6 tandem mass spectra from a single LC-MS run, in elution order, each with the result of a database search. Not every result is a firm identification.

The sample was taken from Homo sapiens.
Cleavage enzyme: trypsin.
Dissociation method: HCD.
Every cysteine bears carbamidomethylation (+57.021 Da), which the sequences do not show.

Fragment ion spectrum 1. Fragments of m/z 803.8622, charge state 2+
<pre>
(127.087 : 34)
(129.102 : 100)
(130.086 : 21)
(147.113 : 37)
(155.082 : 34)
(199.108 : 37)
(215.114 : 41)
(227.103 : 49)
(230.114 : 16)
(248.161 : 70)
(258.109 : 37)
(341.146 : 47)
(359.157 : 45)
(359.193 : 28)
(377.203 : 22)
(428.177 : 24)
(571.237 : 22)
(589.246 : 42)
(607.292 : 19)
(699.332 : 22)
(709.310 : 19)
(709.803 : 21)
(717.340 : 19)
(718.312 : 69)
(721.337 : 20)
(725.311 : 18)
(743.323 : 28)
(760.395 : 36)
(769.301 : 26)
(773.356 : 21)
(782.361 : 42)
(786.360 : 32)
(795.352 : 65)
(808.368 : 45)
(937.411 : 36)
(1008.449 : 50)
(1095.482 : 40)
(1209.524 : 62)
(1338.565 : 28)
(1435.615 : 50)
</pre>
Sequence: [Carbamyl]-KPENSAESNTEETK, almost certain, 99%
Mass error: -1.2 ppm
Fragment matches:
<pre>
(127.087 : 34) = ?
(129.102 : 100) = y1-H2O
(130.086 : 21) = y1-NH3
(147.113 : 37) = y1
(155.082 : 34) = ?
(199.108 : 37) = int PE-CO
(215.114 : 41) = ?
(227.103 : 49) = int PE
(230.114 : 16) = ?
(248.161 : 70) = y2
(258.109 : 37) = ?
(341.146 : 47) = int PEN
(359.157 : 45) = ?
(359.193 : 28) = y3-H2O
(377.203 : 22) = y3
(428.177 : 24) = int PENS
(571.237 : 22) = ?
(589.246 : 42) = ?
(607.292 : 19) = y5
(699.332 : 22) = ?
(709.310 : 19) = y13-H2O++
(709.803 : 21) = y13-NH3++
(717.340 : 19) = ?
(718.312 : 69) = y13++
(721.337 : 20) = y6
(725.311 : 18) = ?
(743.323 : 28) = ?
(760.395 : 36) = ?
(769.301 : 26) = ?
(773.356 : 21) = ?
(782.361 : 42) = ?
(786.360 : 32) = ?
(795.352 : 65) = p-NH3++
(808.368 : 45) = y7
(937.411 : 36) = y8
(1008.449 : 50) = y9
(1095.482 : 40) = y10
(1209.524 : 62) = y11
(1338.565 : 28) = y12
(1435.615 : 50) = y13
</pre>

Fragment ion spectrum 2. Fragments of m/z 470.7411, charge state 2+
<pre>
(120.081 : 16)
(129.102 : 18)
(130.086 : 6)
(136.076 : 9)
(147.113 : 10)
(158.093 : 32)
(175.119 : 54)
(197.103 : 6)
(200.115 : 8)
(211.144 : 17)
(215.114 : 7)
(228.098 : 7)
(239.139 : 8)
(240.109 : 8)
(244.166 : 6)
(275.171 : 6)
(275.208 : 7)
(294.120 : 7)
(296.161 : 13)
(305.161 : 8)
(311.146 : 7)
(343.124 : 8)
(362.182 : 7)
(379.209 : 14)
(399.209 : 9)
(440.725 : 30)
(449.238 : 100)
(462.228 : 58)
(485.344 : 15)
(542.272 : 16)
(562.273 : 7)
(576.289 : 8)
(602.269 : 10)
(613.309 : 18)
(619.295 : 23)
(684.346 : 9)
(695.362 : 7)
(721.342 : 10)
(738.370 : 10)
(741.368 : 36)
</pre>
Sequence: [Carbamyl]-RGAAYGFR, almost certain, 99%
Mass error: +0.2 ppm
Fragment matches:
<pre>
(120.081 : 16) = Imm-F
(129.102 : 18) = ?
(130.086 : 6) = ?
(136.076 : 9) = Imm-Y
(147.113 : 10) = ?
(158.093 : 32) = y1-NH3
(175.119 : 54) = y1
(197.103 : 6) = ?
(200.115 : 8) = b1
(211.144 : 17) = ?
(215.114 : 7) = ?
(228.098 : 7) = ?
(239.139 : 8) = ?
(240.109 : 8) = b2-NH3
(244.166 : 6) = ?
(275.171 : 6) = ?
(275.208 : 7) = ?
(294.120 : 7) = ?
(296.161 : 13) = ?
(305.161 : 8) = y2-NH3
(311.146 : 7) = b3-NH3
(343.124 : 8) = ?
(362.182 : 7) = y3-NH3
(379.209 : 14) = y3
(399.209 : 9) = b4
(440.725 : 30) = ?
(449.238 : 100) = ?
(462.228 : 58) = p-NH3++
(485.344 : 15) = ?
(542.272 : 16) = y4
(562.273 : 7) = b5
(576.289 : 8) = ?
(602.269 : 10) = b6-NH3
(613.309 : 18) = y5
(619.295 : 23) = b6
(684.346 : 9) = y6
(695.362 : 7) = ?
(721.342 : 10) = ?
(738.370 : 10) = ?
(741.368 : 36) = y7
</pre>

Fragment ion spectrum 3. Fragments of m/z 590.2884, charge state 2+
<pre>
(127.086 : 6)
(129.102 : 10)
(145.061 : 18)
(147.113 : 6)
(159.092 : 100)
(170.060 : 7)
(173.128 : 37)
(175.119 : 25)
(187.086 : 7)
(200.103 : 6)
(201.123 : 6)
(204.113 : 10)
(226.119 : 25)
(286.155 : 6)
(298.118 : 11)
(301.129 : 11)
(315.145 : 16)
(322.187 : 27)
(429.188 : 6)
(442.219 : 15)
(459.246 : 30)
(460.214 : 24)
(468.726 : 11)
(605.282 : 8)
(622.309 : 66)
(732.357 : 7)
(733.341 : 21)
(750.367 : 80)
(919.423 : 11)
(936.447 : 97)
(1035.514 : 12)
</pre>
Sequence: [Carbamyl]-TVWQYHFR, almost certain, 99%
Mass error: +0.1 ppm
Fragment matches:
<pre>
(127.086 : 6) = ?
(129.102 : 10) = ?
(145.061 : 18) = b1
(147.113 : 6) = ?
(159.092 : 100) = Imm-W
(170.060 : 7) = ?
(173.128 : 37) = ?
(175.119 : 25) = y1
(187.086 : 7) = ?
(200.103 : 6) = ?
(201.123 : 6) = ?
(204.113 : 10) = ?
(226.119 : 25) = b2-H2O
(286.155 : 6) = int VW
(298.118 : 11) = ?
(301.129 : 11) = int YH
(315.145 : 16) = int WQ
(322.187 : 27) = y2
(429.188 : 6) = int QYH
(442.219 : 15) = y3-NH3
(459.246 : 30) = y3
(460.214 : 24) = y6-NH3++
(468.726 : 11) = y6++
(605.282 : 8) = y4-NH3
(622.309 : 66) = y4
(732.357 : 7) = ?
(733.341 : 21) = y5-NH3
(750.367 : 80) = y5
(919.423 : 11) = y6-NH3
(936.447 : 97) = y6
(1035.514 : 12) = y7
</pre>

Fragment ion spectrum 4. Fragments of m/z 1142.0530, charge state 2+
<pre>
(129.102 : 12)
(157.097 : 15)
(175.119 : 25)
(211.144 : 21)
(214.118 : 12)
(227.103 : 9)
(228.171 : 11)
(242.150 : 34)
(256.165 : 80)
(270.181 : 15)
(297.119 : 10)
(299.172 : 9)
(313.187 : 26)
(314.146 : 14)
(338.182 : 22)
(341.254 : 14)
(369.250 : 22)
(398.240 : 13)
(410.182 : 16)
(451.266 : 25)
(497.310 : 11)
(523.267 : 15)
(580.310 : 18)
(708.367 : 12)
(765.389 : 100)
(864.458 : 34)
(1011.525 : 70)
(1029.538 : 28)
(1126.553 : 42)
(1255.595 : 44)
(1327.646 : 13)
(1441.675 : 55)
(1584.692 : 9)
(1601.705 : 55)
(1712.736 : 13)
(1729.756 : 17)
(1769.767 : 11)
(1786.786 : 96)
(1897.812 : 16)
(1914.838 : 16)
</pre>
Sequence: VGVLQGQCWEDFVGQELYR, almost certain, 99%
Mass error: +5.4 ppm
Fragment matches:
<pre>
(129.102 : 12) = a2
(157.097 : 15) = b2
(175.119 : 25) = y1
(211.144 : 21) = ?
(214.118 : 12) = ?
(227.103 : 9) = ?
(228.171 : 11) = a3
(242.150 : 34) = int LQ
(256.165 : 80) = b3
(270.181 : 15) = int GVL
(297.119 : 10) = ?
(299.172 : 9) = int LQG
(313.187 : 26) = ?
(314.146 : 14) = int QGQ
(338.182 : 22) = y2
(341.254 : 14) = a4
(369.250 : 22) = b4
(398.240 : 13) = int GVLQ
(410.182 : 16) = ?
(451.266 : 25) = y3
(497.310 : 11) = b5
(523.267 : 15) = ?
(580.310 : 18) = y4
(708.367 : 12) = y5
(765.389 : 100) = y6
(864.458 : 34) = y7
(1011.525 : 70) = y8
(1029.538 : 28) = ?
(1126.553 : 42) = y9
(1255.595 : 44) = y10
(1327.646 : 13) = ?
(1441.675 : 55) = y11
(1584.692 : 9) = y12-NH3
(1601.705 : 55) = y12
(1712.736 : 13) = y13-NH3
(1729.756 : 17) = y13
(1769.767 : 11) = y14-NH3
(1786.786 : 96) = y14
(1897.812 : 16) = y15-NH3
(1914.838 : 16) = y15
</pre>

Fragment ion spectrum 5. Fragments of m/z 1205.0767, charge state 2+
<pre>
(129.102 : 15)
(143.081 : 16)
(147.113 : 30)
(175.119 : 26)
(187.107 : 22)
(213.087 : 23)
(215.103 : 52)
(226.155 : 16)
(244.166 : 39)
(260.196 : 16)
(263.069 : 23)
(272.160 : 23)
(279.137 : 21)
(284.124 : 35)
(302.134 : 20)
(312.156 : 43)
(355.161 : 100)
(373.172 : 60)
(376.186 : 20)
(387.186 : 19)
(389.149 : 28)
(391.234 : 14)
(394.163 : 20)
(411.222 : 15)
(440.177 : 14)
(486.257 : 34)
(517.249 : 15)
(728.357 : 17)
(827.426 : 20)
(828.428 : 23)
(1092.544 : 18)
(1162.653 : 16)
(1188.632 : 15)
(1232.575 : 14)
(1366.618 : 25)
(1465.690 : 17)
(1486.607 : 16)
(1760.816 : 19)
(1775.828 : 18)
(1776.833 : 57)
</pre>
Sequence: DVSALFPDVVNCMQTDN[Deamidated]LELK, about even, 55% / DVSALFPDVVNCMQ[Deamidated]TDNLELK, less likely, 20% / DVSALFPDVVN[Deamidated]CMQTDNLELK, less likely, 10% / something else, less likely, 15%
Fragment matches (best match):
<pre>
(129.102 : 15) = y1-H2O
(143.081 : 16) = ?
(147.113 : 30) = y1
(175.119 : 26) = ?
(187.107 : 22) = a2
(213.087 : 23) = int PD
(215.103 : 52) = b2
(226.155 : 16) = ?
(244.166 : 39) = ?
(260.196 : 16) = y2
(263.069 : 23) = ?
(272.160 : 23) = int SAL
(279.137 : 21) = ?
(284.124 : 35) = b3-H2O
(302.134 : 20) = b3
(312.156 : 43) = int PDV
(355.161 : 100) = b4-H2O
(373.172 : 60) = b4
(376.186 : 20) = ?
(387.186 : 19) = ?
(389.149 : 28) = ?
(391.234 : 14) = ?
(394.163 : 20) = ?
(411.222 : 15) = int PDVV
(440.177 : 14) = ?
(486.257 : 34) = b5
(517.249 : 15) = ?
(728.357 : 17) = ?
(827.426 : 20) = ?
(828.428 : 23) = ?
(1092.544 : 18) = y9
(1162.653 : 16) = ?
(1188.632 : 15) = ?
(1232.575 : 14) = ?
(1366.618 : 25) = y11
(1465.690 : 17) = y12
(1486.607 : 16) = ?
(1760.816 : 19) = ?
(1775.828 : 18) = ?
(1776.833 : 57) = y15
</pre>

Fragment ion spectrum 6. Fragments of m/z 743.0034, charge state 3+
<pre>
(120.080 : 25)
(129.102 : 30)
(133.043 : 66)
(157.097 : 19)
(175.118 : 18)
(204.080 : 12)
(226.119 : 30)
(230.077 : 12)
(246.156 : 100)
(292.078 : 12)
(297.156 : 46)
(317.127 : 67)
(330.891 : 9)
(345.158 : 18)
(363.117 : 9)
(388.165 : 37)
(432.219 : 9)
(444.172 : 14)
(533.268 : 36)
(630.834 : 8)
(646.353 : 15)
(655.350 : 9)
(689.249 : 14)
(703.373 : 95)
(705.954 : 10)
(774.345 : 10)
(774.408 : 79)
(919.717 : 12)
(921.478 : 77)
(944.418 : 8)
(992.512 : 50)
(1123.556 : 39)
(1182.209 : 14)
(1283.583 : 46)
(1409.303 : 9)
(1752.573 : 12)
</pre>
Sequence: [Carbamyl]-ICALDDNVCMAFAGLTADAR, almost certain, 99%
Mass error: +0.7 ppm
Fragment matches:
<pre>
(120.080 : 25) = Imm-F
(129.102 : 30) = a1
(133.043 : 66) = Imm-C(cam)
(157.097 : 19) = b1
(175.118 : 18) = y1
(204.080 : 12) = ?
(226.119 : 30) = ?
(230.077 : 12) = int DN
(246.156 : 100) = y2
(292.078 : 12) = int CM
(297.156 : 46) = ?
(317.127 : 67) = b2
(330.891 : 9) = ?
(345.158 : 18) = int CAL
(363.117 : 9) = int CMA
(388.165 : 37) = b3
(432.219 : 9) = y4
(444.172 : 14) = int DDNV
(533.268 : 36) = y5
(630.834 : 8) = ?
(646.353 : 15) = y6
(655.350 : 9) = ?
(689.249 : 14) = ?
(703.373 : 95) = y7
(705.954 : 10) = ?
(774.345 : 10) = ?
(774.408 : 79) = y8
(919.717 : 12) = ?
(921.478 : 77) = y9
(944.418 : 8) = b8
(992.512 : 50) = y10
(1123.556 : 39) = y11
(1182.209 : 14) = ?
(1283.583 : 46) = y12
(1409.303 : 9) = ?
(1752.573 : 12) = ?
</pre>